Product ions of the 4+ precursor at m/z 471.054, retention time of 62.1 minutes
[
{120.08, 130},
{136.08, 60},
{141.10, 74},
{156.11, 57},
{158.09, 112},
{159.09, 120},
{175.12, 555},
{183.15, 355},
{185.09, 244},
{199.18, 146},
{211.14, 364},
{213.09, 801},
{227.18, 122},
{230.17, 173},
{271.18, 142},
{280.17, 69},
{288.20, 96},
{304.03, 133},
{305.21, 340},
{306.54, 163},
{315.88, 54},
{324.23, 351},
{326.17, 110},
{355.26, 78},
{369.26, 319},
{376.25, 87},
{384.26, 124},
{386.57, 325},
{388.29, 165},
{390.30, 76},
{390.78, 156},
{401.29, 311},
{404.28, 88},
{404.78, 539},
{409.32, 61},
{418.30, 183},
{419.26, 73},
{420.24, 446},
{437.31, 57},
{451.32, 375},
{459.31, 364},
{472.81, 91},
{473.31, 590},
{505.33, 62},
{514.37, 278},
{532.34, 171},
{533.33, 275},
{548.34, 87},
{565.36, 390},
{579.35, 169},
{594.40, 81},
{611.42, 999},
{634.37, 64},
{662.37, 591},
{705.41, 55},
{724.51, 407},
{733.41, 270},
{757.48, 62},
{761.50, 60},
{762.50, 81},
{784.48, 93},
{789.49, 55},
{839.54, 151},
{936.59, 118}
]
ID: [TMTpro]-K[TMTpro]AHPDLPILIR
Confidence in the match: 99%
PTMs: a TMTpro tag on the N-terminus and a TMTpro tag on K1
Elemental formula: C75[13C]14H151N19[15N]4O20
Cleavages seen: 10 of 10
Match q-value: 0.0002
Species: Rattus norvegicus
Precursor neutral mass: 1880.187 Da
Marked peaks: {"y1-NH3": 158.09, "y1": 175.12, "y2-NH3": 271.18, "y2": 288.20, "cleaved tag": 305.21, "b3+++": 315.88, "internal-LPI": 324.23, "internal-PDL": 326.17, "b1++": 369.26, "y3-NH3": 384.26, "b5+++": 386.57, "y3": 401.29, "b2++": 404.78, "internal-LPIL": 437.31, "b3++": 473.31, "y4": 514.37, "b5++": 579.35, "y5-NH3": 594.40, "y5": 611.42, "y6": 724.51, "y7": 839.54, "y8": 936.59}

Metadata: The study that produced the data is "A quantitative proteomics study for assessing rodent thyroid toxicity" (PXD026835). The analysed material came from Rattus norvegicus. Experimental condition: strain: Wistar (RjHan:WI), male; material: liver; fraction: 1. Protease for the digest: trypsin. Note that the data were acquired on Q Exactive HF with HCD fragmentation.